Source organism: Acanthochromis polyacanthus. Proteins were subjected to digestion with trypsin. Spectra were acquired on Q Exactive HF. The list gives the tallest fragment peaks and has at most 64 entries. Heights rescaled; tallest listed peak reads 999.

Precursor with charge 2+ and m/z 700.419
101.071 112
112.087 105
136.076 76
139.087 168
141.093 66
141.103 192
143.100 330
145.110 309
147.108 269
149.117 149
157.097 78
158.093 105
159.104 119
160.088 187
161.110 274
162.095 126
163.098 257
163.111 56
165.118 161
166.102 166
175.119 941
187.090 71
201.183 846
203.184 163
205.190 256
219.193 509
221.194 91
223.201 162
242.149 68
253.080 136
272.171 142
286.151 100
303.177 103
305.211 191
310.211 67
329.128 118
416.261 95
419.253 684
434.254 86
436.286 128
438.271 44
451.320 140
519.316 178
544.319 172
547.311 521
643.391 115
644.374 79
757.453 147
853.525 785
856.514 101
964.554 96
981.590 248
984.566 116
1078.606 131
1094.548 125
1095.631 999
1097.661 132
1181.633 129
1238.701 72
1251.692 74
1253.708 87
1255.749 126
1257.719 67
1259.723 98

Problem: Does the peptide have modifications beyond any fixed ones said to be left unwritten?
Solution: Yes. What should be reported: an iTRAQ 8-plex tag on the N-terminus.

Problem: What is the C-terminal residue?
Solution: R, arginine.

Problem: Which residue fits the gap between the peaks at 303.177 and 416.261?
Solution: The match is leucine or isoleucine (L/I): gap 113.084, residue mass 113.084.

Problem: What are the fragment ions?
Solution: y1 +R at 175.119 | y2 +Q at 303.177 | y3 +L at 416.261 | y4 +Q at 544.319 | y5 +V at 643.391 | y7 +PL at 853.525 | y8 +Q at 981.590 | b1 +[iTRAQ8plex]-N at 419.253 | b2 +Q at 547.311 | b3 +P at 644.374 | b4 +L at 757.453 | b5 +V at 856.514 | b6 +Q at 984.566 | b7 +L at 1097.661 | y1-17 at 158.093 | y2-17 at 286.151 | y8-17 at 964.554 | a2 at 519.316 | internal-PLV at 310.211 | internal-QPLV at 438.271 | imm(Q) at 101.071 | imm(R-17) at 112.087 | whole tag at 305.211

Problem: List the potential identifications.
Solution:
* [iTRAQ8plex]-NQPLVQLQR | secure, 99%

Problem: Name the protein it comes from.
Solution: Family with sequence similarity 171 member A2b (A0A3Q1GQ25), residues 143 to 151.

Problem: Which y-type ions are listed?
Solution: y1, y2, y3, y4, y5, y7 and y8.

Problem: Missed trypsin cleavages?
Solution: No missed cleavages.